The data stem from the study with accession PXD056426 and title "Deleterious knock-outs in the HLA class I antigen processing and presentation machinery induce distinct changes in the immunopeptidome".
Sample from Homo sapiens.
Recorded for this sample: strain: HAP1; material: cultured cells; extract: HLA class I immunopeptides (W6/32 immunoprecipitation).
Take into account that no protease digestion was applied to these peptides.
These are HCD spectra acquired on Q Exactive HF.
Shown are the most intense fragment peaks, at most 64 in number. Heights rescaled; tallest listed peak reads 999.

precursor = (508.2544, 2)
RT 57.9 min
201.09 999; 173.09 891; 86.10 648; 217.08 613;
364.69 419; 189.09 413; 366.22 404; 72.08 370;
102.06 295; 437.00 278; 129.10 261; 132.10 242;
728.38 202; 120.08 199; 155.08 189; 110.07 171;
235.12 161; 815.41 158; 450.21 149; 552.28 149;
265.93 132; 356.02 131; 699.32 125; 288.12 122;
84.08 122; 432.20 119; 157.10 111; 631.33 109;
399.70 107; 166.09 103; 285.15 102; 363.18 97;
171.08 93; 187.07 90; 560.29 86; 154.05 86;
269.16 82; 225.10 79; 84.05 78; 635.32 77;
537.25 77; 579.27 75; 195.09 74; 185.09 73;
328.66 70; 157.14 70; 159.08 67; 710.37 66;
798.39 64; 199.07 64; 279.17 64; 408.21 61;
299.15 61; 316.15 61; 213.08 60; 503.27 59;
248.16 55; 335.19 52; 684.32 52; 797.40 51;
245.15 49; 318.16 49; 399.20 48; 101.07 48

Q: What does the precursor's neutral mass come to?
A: Using (m/z − 1.00728) × 2, the mass is 1014.494 Da.

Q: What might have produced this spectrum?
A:
* AESPAGHSFL: almost certain, 99%

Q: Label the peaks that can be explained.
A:
- 201.09: b(2)
- 173.09: a(2)
- 86.10: immonium L/I
- 364.69: y(7)²⁺
- 102.06: immonium E
- 132.10: y(1)
- 728.38: y(7)
- 120.08: immonium F
- 110.07: immonium H
- 815.41: y(8)
- 450.21: PAGHS internal
- 288.12: b(3)
- 157.10: SP-CO internal
- 631.33: y(6)
- 363.18: PAGH internal
- 560.29: y(5)
- 225.10: HS internal
- 84.05: immonium E-H2O
- 195.09: GH internal
- 185.09: SP internal
- 710.37: y(7)-H2O
- 279.17: y(2)
- 408.21: y(8)²⁺
- 503.27: y(4)
- 797.40: y(8)-H2O
- 399.20: y(8)-H2O²⁺
Looks chimeric with: SEVM[+15.9949]GEPHL (2+, m/z 507.74): b(2) 217.08, y(2) 269.16, b(3) 316.15, y(3) 366.22, y(5) 552.28, y(6) 699.32, y(7) 798.39